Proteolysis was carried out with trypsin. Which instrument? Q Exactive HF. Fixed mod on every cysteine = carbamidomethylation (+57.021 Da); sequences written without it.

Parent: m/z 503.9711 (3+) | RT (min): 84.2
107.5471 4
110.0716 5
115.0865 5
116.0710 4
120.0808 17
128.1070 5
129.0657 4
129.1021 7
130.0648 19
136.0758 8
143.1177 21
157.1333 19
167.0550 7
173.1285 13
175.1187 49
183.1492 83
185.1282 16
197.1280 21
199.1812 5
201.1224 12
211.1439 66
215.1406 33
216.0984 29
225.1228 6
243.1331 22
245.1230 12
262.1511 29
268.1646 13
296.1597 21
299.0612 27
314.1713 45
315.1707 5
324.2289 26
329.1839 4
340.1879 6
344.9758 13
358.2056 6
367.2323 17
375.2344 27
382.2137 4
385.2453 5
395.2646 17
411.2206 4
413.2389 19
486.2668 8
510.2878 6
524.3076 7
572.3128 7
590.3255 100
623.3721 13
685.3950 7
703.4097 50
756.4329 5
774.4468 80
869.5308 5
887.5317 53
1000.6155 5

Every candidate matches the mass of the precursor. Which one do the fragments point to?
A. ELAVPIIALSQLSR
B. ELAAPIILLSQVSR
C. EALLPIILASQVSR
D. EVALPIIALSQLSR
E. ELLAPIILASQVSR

A, sequence ELAVPIIALSQLSR. Count of matched b and y ions: 13 for A, 4 for B, 4 for C, 11 for D and 4 for E.

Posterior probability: 99%
Peak labels: [(157.1333, "int(LA-CO)"), (173.1285, "int(LS-CO)"), (175.1187, "y1"), (183.1492, "int(PI-CO)"), (185.1282, "int(LA)"), (197.1280, "int(VP)"), (201.1224, "int(LS)"), (211.1439, "int(PI)"), (215.1406, "a2"), (216.0984, "int(SQ)"), (225.1228, "b2-H2O"), (243.1331, "b2"), (245.1230, "y2-NH3"), (262.1511, "y2"), (268.1646, "int(AVP)"), (296.1597, "b3-H2O"), (314.1713, "b3"), (324.2289, "int(PII)"), (329.1839, "int(LSQ)"), (358.2056, "y3-NH3"), (375.2344, "y3"), (385.2453, "a4"), (395.2646, "int(PIIA)"), (413.2389, "b4"), (486.2668, "y4-NH3"), (510.2878, "b5"), (572.3128, "y5-H2O"), (590.3255, "y5"), (623.3721, "b6"), (685.3950, "y6-H2O"), (703.4097, "y6"), (756.4329, "y7-H2O"), (774.4468, "y7"), (887.5317, "y8"), (1000.6155, "y9")]